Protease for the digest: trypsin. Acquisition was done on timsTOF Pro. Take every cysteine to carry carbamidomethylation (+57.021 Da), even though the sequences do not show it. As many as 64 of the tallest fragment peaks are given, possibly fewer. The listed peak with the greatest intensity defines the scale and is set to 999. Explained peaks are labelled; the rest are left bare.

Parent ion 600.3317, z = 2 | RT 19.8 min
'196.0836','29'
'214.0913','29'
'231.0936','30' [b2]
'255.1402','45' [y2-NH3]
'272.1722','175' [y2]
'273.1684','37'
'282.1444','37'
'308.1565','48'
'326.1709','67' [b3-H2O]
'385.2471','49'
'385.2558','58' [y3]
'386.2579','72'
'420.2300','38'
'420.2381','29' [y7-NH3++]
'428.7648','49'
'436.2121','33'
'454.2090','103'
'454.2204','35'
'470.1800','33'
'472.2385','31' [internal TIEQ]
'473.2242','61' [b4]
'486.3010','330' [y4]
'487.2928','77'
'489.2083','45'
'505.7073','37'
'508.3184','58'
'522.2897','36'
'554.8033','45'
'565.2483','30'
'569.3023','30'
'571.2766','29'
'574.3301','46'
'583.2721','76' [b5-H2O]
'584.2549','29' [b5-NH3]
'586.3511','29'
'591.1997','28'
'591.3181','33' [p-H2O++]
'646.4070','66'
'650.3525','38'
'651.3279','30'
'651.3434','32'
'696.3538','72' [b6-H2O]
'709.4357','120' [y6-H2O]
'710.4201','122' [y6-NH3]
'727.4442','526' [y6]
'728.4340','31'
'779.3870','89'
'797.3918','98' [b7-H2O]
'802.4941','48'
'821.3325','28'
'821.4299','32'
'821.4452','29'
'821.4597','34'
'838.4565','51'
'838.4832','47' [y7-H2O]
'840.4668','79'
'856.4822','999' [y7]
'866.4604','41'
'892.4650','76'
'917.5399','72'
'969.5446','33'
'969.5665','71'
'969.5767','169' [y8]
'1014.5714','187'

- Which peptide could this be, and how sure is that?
  ETIEQITIPR
Estimated probability: 0.99
Competing matches: none in contention